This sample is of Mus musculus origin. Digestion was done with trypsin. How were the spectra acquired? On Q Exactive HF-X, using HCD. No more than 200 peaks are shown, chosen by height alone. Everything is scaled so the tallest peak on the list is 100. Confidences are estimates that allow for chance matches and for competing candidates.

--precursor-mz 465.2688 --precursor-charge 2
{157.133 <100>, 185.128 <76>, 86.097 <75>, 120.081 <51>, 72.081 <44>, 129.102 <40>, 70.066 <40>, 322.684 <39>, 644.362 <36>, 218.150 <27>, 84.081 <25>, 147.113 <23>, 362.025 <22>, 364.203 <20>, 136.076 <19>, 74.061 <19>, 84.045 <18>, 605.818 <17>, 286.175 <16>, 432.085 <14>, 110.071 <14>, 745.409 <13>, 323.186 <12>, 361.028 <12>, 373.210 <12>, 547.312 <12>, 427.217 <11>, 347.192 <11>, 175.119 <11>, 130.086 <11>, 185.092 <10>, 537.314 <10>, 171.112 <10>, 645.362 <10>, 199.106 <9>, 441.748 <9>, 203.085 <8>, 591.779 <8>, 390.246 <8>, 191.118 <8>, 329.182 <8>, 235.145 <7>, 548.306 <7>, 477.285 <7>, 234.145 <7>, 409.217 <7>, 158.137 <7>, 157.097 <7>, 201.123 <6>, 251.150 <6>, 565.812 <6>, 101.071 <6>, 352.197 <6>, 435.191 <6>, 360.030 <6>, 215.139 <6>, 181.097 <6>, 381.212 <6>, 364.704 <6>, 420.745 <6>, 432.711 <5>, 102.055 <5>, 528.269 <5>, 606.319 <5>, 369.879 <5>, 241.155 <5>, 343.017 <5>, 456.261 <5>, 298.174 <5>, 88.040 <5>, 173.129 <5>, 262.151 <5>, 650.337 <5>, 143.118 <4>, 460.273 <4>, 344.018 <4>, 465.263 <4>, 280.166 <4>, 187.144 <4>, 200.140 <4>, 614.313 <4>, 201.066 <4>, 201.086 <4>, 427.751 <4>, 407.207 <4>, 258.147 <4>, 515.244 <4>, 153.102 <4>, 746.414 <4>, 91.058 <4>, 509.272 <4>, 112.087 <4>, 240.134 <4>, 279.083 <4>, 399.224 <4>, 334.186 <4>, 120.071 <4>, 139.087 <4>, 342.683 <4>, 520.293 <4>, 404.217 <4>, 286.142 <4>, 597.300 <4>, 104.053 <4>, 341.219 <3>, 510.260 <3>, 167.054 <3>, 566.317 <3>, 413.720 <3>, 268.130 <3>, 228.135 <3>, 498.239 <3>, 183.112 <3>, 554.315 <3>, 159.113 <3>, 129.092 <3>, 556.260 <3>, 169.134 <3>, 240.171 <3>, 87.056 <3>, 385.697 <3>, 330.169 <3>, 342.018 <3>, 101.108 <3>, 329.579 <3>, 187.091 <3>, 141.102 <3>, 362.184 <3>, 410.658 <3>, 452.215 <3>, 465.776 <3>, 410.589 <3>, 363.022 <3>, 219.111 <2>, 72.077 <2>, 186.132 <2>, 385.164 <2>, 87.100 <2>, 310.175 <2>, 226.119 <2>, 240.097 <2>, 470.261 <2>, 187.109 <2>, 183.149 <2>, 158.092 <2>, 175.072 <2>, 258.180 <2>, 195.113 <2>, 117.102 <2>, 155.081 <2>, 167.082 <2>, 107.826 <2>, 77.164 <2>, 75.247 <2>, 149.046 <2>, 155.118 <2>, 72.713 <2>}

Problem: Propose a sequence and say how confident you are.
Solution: ALTPSIEAK (very strong)

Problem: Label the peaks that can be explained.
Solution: imm(P) 70.066, imm(T) 74.061, imm(E-H2O) 84.045, imm(K-NH3) 84.081, imm(L/I) 86.097, imm(L/I)+i 87.100, imm(K) 101.108, imm(E) 102.055, y1-H2O 129.102, y1-NH3 130.086, y1 147.113, internal-PS-CO 157.097, a2 157.133, a2+i 158.137, internal-PS-H2O 167.082, internal-TP-CO 171.112, internal-TP-H2O 181.097, internal-PS 185.092, b2 185.128, b2+i 186.132, internal-LT-CO 187.144, internal-TP 199.106, y2-H2O 200.140, internal-EA 201.086, y2-NH3 201.123, internal-LT 215.139, y2 218.150, a3 258.180, internal-PSI-H2O 280.166, b3 286.175, internal-PSI 298.174, y6²⁺ 322.684, y6²⁺+i 323.186, y3-H2O 329.182, y3-NH3 330.169, y3 347.192, y7-H2O²⁺ 364.203, y7-H2O²⁺+i 364.704, y7²⁺ 373.210, internal-LTPS 399.224, y8-H2O²⁺ 420.745, internal-PSIE 427.217, precursor-H2O²⁺ 456.261, y4 460.273, b5 470.261, y5 547.312, y6 644.362, y6+i 645.362, y7 745.409, y7+i 746.414

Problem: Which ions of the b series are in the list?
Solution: b2, b3 and b5.